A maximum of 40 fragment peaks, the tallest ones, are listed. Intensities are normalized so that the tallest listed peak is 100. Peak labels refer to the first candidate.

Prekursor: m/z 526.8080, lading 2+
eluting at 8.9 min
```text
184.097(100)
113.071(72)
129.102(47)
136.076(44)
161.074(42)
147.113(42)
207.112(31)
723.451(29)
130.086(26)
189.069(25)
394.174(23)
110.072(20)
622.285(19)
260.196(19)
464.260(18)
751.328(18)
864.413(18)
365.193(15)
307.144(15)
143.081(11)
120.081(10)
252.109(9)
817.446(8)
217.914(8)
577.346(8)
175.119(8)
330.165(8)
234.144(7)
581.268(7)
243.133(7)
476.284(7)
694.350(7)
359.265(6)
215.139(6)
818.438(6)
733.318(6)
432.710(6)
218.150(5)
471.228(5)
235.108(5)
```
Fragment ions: {"y(1) +K": 147.11, "y(2) +L": 260.20, "y(3) +V": 359.27, "y(7)": 723.45, "y(8)^2+ +K(succ)": 476.28, "b(2) +TK(succ)": 330.17, "b(5) +GGH": 581.27, "b(6) +L": 694.35, "y(1)-H2O": 129.10, "y(1)-NH3": 130.09, "internal GGH": 252.11, "internal GGHL": 365.19, "imm(H)": 110.07}
Peptide candidates:
1) TK(succ)GGHLVLK	near certain
Monoisotopic mass: 1051.6026 Da
Mass error: -1.1 ppm
Intensity explained: 31%
Cleavages seen: 6 of 8
Neutral mass: 1051.601 Da
Residues whose order the peaks leave open: G3-H5

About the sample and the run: organism=Mus musculus. Sample details: strain: C57BL/6; material: brain tissue; treatment: sham (saline injection); time: 3 days after surgery; extract: succinyllysine-enriched peptides. Protease for the digest: trypsin. Tandem mass spectra were obtained on Q Exactive HF by means of HCD fragmentation.